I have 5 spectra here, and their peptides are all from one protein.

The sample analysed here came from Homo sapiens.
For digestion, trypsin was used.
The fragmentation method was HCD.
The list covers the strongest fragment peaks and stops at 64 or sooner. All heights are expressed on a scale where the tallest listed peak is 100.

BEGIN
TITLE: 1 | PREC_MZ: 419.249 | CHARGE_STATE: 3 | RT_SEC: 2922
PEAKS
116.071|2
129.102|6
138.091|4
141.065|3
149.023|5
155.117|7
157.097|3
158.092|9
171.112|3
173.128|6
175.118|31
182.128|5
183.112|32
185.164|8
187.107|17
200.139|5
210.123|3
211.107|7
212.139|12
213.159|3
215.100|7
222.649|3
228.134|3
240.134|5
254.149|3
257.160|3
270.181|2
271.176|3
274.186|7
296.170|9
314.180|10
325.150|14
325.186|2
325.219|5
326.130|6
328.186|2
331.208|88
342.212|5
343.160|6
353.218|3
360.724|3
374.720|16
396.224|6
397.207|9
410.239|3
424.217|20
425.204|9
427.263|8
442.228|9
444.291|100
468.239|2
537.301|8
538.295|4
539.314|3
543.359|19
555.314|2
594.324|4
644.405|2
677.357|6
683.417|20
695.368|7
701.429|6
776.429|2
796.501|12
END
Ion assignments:
129.102: int. GV-28
157.097: int. GV
158.092: y1-17
171.112: int. LG
175.118: y1
185.164: int. VL-28
187.107: int. VD-28
200.139: a2
210.123: b2-18
211.107: b2-17
213.159: int. VL
215.100: int. VD
222.649: y4^2
228.134: b2
257.160: y2-17
270.181: int. VLG
274.186: y2
314.180: y3-17
325.150: b3-18
326.130: b3-17
328.186: int. DVL
331.208: y3
342.212: y7-18^2
343.160: b3
424.217: b4-18
425.204: b4-17
427.263: y4-17
442.228: b4
444.291: y4
537.301: b5-18
543.359: y5
555.314: b5
594.324: b6-18
644.405: y6
683.417: y7-18
695.368: b7-18
701.429: y7
796.501: y8-18
Candidate sequences: {"QVDVLGTVIGVR": 0.99}

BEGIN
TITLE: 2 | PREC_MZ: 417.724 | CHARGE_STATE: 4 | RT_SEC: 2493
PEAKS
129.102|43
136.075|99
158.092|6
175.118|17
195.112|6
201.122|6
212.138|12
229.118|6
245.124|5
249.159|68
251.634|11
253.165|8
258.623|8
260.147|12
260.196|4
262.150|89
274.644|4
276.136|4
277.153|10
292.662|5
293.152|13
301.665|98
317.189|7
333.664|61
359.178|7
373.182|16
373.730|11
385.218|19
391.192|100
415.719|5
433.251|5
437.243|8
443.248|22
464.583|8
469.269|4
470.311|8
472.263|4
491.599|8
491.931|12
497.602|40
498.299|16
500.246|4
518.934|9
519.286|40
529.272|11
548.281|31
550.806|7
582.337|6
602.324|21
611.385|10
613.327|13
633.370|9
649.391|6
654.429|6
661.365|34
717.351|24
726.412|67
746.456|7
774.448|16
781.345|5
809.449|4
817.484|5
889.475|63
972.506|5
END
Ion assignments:
136.075: imm Y
158.092: y1-17
175.118: y1
201.122: int. DI-28
229.118: int. DI
245.124: y2-17
249.159: a2
251.634: y4-17^2
260.147: y4^2
262.150: y2
276.136: int. M(ox)K
277.153: b2
301.665: y5-64^2
333.664: y5^2
373.182: y3-18
385.218: int. IRD
391.192: y3
433.251: int. YIR
464.583: y11^3
498.299: int. IRDI
518.934: y12^3
519.286: y4
548.281: int. YIRD
602.324: y5-64
633.370: a5
661.365: b5
717.351: y6-64
746.456: a6
774.448: b6
781.345: y6
Candidate sequences: {"LYIRDILDM(ox)KESR": 0.99}

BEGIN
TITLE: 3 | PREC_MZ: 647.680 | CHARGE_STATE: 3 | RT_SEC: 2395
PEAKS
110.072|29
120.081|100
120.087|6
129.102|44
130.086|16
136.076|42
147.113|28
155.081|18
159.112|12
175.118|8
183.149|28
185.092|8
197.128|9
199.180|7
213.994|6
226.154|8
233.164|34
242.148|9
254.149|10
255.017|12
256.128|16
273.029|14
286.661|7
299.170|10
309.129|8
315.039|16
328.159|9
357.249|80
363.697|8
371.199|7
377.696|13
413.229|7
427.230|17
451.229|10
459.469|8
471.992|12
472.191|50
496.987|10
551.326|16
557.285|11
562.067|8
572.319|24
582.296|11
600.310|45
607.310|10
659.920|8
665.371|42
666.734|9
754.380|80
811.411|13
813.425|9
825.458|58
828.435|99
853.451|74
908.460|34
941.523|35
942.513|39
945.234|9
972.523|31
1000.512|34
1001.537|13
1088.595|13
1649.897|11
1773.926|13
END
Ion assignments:
110.072: imm H
120.081: imm F
129.102: y1-18
130.086: y1-17
136.076: imm Y
147.113: y1
155.081: int. PG
197.128: int. VP
254.149: int. VPG
309.129: int. NGH
357.249: y3
377.696: b7^2
427.230: b8^2
472.191: int. YNGH
551.326: y5
582.296: b5-18
600.310: b5
665.371: y6
754.380: b7
811.411: y7-17
825.458: a8
828.435: y7
853.451: b8
941.523: y8
972.523: a9
1000.512: b9
1088.595: y9
Candidate sequences: {"ESRQVPGVFLYNGHPIK": 0.99}

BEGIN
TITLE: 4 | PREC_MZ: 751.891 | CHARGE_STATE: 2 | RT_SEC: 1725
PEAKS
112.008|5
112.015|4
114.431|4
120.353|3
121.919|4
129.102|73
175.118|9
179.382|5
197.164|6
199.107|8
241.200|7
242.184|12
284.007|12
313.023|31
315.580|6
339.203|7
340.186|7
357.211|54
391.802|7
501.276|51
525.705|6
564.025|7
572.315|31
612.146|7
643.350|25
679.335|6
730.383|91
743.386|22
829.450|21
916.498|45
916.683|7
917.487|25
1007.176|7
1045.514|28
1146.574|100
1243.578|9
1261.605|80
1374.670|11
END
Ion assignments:
175.118: y1
242.184: b2
339.203: b3-18
340.186: b3-17
357.211: b3
501.276: y5
572.315: y6
643.350: y7
679.335: y14-17^2
730.383: y8
743.386: prec-17^2
829.450: y9
916.498: y10
1045.514: y11
1146.574: y12
1243.578: y13-18
1261.605: y13
1374.670: y14
Candidate sequences: {"KLN(deam)TESVSAAPSAAR": 0.99}

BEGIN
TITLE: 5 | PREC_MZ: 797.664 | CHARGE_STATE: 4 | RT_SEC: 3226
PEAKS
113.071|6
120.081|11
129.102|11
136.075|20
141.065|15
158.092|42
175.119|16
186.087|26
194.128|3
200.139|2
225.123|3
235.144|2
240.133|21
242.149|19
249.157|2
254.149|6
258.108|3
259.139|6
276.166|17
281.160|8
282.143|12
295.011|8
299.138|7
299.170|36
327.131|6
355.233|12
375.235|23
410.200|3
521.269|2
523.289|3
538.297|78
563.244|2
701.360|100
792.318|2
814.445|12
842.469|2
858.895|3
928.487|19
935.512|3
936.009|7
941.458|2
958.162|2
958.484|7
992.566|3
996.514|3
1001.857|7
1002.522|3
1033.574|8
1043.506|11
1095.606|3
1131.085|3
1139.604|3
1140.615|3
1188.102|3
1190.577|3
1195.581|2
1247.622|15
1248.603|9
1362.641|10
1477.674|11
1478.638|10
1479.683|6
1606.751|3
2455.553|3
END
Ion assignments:
120.081: imm F
136.075: imm Y
158.092: a2
175.119: y1
186.087: b2
242.149: int. IQ
258.108: int. QE
259.139: y2-17
276.166: y2
281.160: b3-18
282.143: b3-17
299.138: int. YY-28
299.170: b3
327.131: int. YY
355.233: int. IQL
375.235: y3
410.200: b4-17
521.269: y4-17
523.289: b5-17
538.297: y4
701.360: y5
814.445: y6
858.895: y14-17^2
928.487: y7
1043.506: y8
1095.606: b10
1190.577: y9
1195.581: y20-17^2
1362.641: y11
Candidate sequences: {"NAIQLLQEKGLVFQKDDGFDNLYYVTR": 0.99}

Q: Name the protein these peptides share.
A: CST complex subunit STN1 (STN1, Q9H668).

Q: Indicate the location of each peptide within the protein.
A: LYIRDILDMKESR (29-41), ESRQVPGVFLYNGHPIK (39-55), QVDVLGTVIGVR (56-67), KLNTESVSAAPSAAR (91-105), NAIQLLQEKGLVFQKDDGFDNLYYVTR (269-295).

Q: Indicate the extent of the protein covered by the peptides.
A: They cover 22% of the protein, 81 of its 368 residues.